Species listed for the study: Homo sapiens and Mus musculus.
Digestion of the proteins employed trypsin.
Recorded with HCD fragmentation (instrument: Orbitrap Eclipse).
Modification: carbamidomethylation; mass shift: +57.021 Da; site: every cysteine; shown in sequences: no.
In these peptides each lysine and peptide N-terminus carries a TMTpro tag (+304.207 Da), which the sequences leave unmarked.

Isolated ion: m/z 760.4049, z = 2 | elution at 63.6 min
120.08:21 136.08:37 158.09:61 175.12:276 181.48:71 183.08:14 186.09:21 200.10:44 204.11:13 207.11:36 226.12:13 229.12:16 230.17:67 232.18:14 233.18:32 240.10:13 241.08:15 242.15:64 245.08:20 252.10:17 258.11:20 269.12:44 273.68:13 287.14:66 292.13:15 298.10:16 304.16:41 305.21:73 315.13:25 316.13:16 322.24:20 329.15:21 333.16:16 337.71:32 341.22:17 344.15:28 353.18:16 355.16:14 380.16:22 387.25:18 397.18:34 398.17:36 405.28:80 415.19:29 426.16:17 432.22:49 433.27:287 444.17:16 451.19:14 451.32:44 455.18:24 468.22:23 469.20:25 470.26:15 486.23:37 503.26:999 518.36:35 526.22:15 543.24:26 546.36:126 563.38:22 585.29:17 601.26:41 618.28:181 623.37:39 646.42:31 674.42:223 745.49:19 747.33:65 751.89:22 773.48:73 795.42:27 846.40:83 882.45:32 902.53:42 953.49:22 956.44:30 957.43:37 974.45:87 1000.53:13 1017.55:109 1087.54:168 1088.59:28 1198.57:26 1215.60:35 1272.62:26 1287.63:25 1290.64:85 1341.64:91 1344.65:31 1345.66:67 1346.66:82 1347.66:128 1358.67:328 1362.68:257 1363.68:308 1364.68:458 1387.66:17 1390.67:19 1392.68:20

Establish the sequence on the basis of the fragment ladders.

The precursor appears at m/z 760.4049 with charge 2+; its neutral mass is 1518.795 Da.

y series (read from the C-terminus; start 19.018, water plus a proton):
y1 175.12: +156.10 = R
y2 304.16: +129.04 = E
y3 432.22: +128.06 = Q
y4 503.26: +71.04 = A
y5 618.28: +115.02 = D
y6 747.33: +129.05 = E
y7 846.40: +99.07 = V
y8 974.45: +128.05 = Q
y9 1087.54: +113.09 = L/I
The gap from the last y ion to the whole peptide (MH+) is 432.26, which corresponds to Q with the terminal +304.21

b ladder, read from the N-terminal end, beginning with a proton (1.007):
b1 433.27: +432.26 = Q with the terminal +304.21
b2 546.36: +113.09 = L/I
b3 674.42: +128.06 = Q
b4 773.48: +99.06 = V
b5 902.53: +129.05 = E
b6 1017.55: +115.02 = D
b7 1088.59: +71.04 = A
From the last b ion up to MH+ less water: 413.20 = residues left unassigned

The match is QLQVEDAQER (calculated mass 1518.796 Da). These steps cannot tell L from I.

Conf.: 99%
Peaks accounted for:
158.09  y1-NH3+
175.12  y1+
200.10  int(AQ)
229.12  int(VE)
240.10  int(QE-H2O)
242.15  int(LQ)
245.08  int(ED)
258.11  int(QE)
287.14  y2-NH3+
304.16  y2+
305.21  whole tag
315.13  int(DAQ)
329.15  int(AQE)
341.22  int(LQV)
344.15  int(VED)
405.28  a1+
415.19  y3-NH3+
432.22  y3+
433.27  b1+
444.17  int(EDAQ)
470.26  int(LQVE)
486.23  y4-NH3+
503.26  y4+
518.36  a2+
546.36  b2+
601.26  y5-NH3+
618.28  y5+
646.42  a3+
674.42  b3+
745.49  a4+
747.33  y6+
751.89  precursor-NH3++
773.48  b4+
846.40  y7+
902.53  b5+
956.44  y8-H2O+
957.43  y8-NH3+
974.45  y8+
1000.53  b6-NH3+
1017.55  b6+
1087.54  y9+
1088.59  b7+